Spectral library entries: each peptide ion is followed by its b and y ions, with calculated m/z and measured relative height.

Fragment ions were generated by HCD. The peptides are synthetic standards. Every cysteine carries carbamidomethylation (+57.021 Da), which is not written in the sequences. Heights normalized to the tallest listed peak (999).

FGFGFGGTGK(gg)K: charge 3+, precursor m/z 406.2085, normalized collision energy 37
147.113: 210 "y(1)";
205.097: 999 "b(2)";
274.164: 50 "y(4)^2";
352.166: 70 "b(3)";
389.251: 589 "y(2)";
409.187: 240 "b(4)";
446.272: 350 "y(3)";
547.320: 490 "y(4)";
604.341: 629 "y(5)";
661.363: 609 "y(6)";
808.431: 210 "y(7)";
865.453: 140 "y(8)"

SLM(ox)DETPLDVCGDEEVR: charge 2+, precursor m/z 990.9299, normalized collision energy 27
175.119: 60 "y(1)";
201.123: 30 "b(2)";
274.187: 50 "y(2)";
348.159: 60 "b(3)";
403.230: 40 "y(3)";
463.186: 100 "b(4)";
532.273: 80 "y(4)";
592.228: 110 "b(5)";
644.796: 70 "y(11)^2";
693.276: 210 "b(6)";
695.319: 40 "y(12)^2";
704.321: 130 "y(6)";
790.329: 10 "b(7)";
864.352: 270 "y(7)";
890.872: 30 "y(15)^2";
903.413: 30 "b(8)";
963.420: 160 "y(8)";
1018.440: 20 "b(9)";
1078.447: 170 "y(9)";
1117.508: 30 "b(10)";
1191.531: 40 "y(10)";
1288.584: 999 "y(11)";
1389.631: 210 "y(12)";
1518.674: 40 "y(13)";
1633.701: 70 "y(14)"

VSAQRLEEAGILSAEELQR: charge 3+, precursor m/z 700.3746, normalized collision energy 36
175.119: 220 "y(1)";
187.108: 40 "b(2)";
303.178: 70 "y(2)";
416.262: 130 "y(3)";
457.241: 40 "b(8)^2";
492.759: 30 "b(9)^2";
521.270: 70 "b(10)^2";
542.305: 50 "b(5)";
545.304: 180 "y(4)";
577.812: 10 "b(11)^2";
674.347: 270 "y(5)";
745.384: 380 "y(6)";
784.431: 80 "b(7)";
832.416: 999 "y(7)";
857.460: 20 "y(15)^2";
913.474: 120 "b(8)";
921.489: 20 "y(16)^2";
945.500: 460 "y(8)";
957.008: 40 "y(17)^2";
984.511: 90 "b(9)";
1000.524: 60 "y(18)^2";
1041.532: 819 "b(10)";
1058.584: 40 "y(9)";
1115.605: 50 "y(10)";
1154.616: 330 "b(11)";
1186.643: 10 "y(11)";
1267.700: 20 "b(12)"

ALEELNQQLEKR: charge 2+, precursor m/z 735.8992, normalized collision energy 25
175.119: 280 "y(1)";
185.128: 390 "b(2)";
303.214: 470 "y(2)";
314.171: 240 "b(3)";
432.257: 210 "y(3)";
443.214: 460 "b(4)";
458.254: 40 "y(7)^2";
514.796: 210 "y(8)^2";
545.341: 180 "y(4)";
556.298: 160 "b(5)";
579.317: 470 "y(9)^2";
643.839: 999 "y(10)^2";
670.341: 70 "b(6)";
673.399: 250 "y(5)";
700.381: 290 "y(11)^2";
798.399: 80 "b(7)";
801.458: 310 "y(6)";
915.501: 869 "y(7)";
926.458: 100 "b(8)";
1028.585: 360 "y(8)";
1039.542: 80 "b(9)";
1157.627: 280 "y(9)";
1168.584: 140 "b(10)";
1286.670: 280 "y(10)";
1296.679: 30 "b(11)"

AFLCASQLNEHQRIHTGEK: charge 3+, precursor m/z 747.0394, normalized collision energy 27
147.113: 20 "y(1)";
219.113: 360 "b(2)";
332.197: 110 "b(3)";
434.225: 60 "y(4)";
492.228: 40 "b(4)";
571.283: 20 "y(5)";
617.818: 20 "y(10)^2";
674.839: 80 "y(11)^2";
731.381: 120 "y(12)^2";
795.411: 100 "y(13)^2";
838.927: 410 "y(14)^2";
874.445: 599 "y(15)^2";
954.461: 999 "y(16)^2";
1011.003: 569 "y(17)^2";
1084.537: 30 "y(18)^2"

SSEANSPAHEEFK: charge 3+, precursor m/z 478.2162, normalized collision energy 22
147.113: 20 "y(1)";
175.071: 230 "b(2)";
294.181: 80 "y(2)";
304.114: 30 "b(3)";
375.151: 20 "b(4)";
429.211: 70 "y(7)^2";
472.727: 80 "y(8)^2";
529.749: 180 "y(9)^2";
552.266: 10 "y(4)";
565.267: 549 "y(10)^2";
629.789: 999 "y(11)^2";
673.305: 240 "y(12)^2";
689.325: 20 "y(5)";
857.415: 70 "y(7)";
944.447: 20 "y(8)"